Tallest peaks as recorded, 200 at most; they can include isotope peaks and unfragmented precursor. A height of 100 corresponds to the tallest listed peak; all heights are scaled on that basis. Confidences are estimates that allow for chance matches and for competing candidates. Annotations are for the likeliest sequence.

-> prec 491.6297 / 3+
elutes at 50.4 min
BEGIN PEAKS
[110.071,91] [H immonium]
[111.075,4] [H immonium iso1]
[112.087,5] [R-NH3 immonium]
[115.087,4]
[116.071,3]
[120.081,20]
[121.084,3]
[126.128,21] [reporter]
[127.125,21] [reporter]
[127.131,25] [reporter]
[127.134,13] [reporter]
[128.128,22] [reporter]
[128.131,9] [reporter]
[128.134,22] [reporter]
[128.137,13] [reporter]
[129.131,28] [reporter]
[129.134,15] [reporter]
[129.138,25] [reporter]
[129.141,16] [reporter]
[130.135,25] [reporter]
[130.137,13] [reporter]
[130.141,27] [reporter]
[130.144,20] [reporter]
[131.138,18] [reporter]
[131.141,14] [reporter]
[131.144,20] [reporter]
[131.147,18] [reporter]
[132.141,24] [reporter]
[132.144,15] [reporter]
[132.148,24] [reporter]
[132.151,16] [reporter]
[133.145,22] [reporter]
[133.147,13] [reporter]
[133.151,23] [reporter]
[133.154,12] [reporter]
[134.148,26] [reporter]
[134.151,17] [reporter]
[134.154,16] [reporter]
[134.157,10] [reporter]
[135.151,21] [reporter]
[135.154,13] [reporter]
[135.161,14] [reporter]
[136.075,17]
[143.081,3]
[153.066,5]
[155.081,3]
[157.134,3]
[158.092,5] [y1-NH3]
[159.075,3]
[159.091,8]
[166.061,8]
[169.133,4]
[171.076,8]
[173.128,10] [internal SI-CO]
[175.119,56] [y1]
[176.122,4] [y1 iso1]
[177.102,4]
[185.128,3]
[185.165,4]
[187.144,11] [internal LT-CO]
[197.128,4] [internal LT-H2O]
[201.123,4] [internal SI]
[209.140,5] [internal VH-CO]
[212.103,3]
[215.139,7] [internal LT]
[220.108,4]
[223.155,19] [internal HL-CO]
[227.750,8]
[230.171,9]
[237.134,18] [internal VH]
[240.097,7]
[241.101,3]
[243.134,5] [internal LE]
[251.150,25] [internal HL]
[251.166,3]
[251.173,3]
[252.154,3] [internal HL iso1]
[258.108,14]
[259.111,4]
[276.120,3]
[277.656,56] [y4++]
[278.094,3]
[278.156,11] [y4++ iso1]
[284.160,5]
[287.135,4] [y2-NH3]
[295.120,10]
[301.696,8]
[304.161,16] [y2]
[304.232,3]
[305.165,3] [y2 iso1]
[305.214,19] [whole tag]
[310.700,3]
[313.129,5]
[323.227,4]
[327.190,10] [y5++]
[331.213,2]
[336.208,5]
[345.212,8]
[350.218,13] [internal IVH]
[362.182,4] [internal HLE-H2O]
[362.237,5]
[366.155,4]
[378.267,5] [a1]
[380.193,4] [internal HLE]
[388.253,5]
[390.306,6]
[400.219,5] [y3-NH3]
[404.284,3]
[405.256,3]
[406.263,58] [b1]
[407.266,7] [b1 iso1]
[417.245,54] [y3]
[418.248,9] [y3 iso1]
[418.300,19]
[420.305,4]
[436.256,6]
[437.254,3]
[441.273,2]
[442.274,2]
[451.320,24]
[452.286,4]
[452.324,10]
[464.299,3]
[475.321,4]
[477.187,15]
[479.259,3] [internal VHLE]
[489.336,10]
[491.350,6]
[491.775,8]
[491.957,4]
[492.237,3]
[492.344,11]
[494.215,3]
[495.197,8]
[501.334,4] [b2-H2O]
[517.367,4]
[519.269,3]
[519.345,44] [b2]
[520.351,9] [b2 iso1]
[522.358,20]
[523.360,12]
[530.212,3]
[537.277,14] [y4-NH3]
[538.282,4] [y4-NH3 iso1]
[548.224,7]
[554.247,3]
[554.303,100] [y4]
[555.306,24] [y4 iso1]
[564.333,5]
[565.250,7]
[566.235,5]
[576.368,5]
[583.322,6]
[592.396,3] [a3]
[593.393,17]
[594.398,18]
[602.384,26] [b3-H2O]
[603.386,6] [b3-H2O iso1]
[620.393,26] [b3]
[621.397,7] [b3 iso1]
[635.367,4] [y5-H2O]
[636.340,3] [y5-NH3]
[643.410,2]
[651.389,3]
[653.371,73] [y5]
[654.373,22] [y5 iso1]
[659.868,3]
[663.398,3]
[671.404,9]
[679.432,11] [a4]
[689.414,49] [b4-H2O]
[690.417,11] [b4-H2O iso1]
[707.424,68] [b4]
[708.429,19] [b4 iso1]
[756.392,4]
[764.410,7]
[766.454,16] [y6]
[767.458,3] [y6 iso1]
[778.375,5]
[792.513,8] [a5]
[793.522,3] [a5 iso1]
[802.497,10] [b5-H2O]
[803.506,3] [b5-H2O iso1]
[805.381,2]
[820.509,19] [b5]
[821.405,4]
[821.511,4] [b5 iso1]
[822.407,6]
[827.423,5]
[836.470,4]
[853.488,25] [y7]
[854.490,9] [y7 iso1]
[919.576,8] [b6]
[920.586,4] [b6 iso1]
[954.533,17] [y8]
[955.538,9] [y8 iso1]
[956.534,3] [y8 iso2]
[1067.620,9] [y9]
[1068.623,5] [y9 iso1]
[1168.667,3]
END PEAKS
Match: (tmtpro)-TLTSIVHLER - high, 99%
Mods: a TMTpro tag on the N-terminus
Chemical formula: C59[13C]7H114N16[15N]2O19
Calculated mass: 1471.8683 Da
Error: -0.7 ppm
Explained intensity: 77%
Backbone bonds with an ion: 9 of 9
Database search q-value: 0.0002
Protein match: E3 ubiquitin-protein ligase HUWE1 (HUWE1, Q7Z6Z7)
Residues: 330-339
Taxon: Homo sapiens
Precursor neutral mass: 1471.867 Da
Residues the ladder does not order: none

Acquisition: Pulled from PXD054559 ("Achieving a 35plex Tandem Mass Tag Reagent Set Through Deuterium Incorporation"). Sample from Homo sapiens. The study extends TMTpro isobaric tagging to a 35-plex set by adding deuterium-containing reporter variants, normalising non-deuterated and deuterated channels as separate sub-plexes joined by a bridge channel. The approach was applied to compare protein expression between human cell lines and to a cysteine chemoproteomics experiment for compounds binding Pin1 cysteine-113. The sample: material: cells. The protein sample was treated with trypsin for digestion. The experiment used HCD for fragmentation.